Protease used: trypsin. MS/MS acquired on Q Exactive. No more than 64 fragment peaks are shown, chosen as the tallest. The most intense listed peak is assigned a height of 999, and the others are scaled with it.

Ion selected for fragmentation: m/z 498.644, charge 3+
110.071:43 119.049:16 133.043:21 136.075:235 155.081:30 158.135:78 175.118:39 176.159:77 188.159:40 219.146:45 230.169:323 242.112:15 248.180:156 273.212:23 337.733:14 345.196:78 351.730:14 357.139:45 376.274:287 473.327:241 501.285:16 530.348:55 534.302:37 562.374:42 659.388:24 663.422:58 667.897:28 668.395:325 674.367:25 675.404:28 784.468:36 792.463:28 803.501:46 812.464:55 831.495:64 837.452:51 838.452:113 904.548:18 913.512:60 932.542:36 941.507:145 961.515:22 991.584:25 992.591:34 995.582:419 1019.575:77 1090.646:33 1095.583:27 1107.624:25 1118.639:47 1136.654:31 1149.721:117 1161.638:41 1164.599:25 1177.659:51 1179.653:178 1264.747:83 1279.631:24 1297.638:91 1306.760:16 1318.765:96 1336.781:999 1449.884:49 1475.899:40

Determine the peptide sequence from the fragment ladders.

Precursor m/z 498.644, charge 3+, neutral mass 1492.910 Da.

We read the y series from the C-terminus, starting from water plus a proton (19.018):
y1 376.274: +357.256 = K(+229.16)
y3 562.374: +186.100 = possibly S + V (order not shown)
y4 663.422: +101.048 = T
y5 792.463: +129.041 = E
y6 1149.721: +357.258 = K(+229.16)
From: last y ion; to: whole peptide (MH+); difference: 344.20 = D with the terminal +229.16

b ions: N-terminus first, starting mass one proton (1.007):
b1 345.196: +344.189 = D with the terminal +229.16
b3 831.495: +486.299 = possibly E + K(+229.16) (order not shown)
b4 932.542: +101.047 = T
b5 1019.575: +87.033 = S
b6 1118.639: +99.064 = V
From: last b ion; to: whole peptide (MH+ - H2O); difference: 357.27 = K(+229.16)

We match the spectrum to (tmt)-DK(tmt)ETSVK(tmt), calculated mass 1492.907 Da.

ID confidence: very high, 99%
Ion assignments: 230.17: whole tag; 345.20: b1; 351.73: b2++; 376.27: y1; 501.29: b5-H2O++; 562.37: y3; 663.42: y4; 792.46: y5; 803.50: a3; 831.50: b3; 904.55: a4; 932.54: b4; 991.58: a5; 1019.58: b5; 1090.65: a6; 1118.64: b6; 1149.72: y6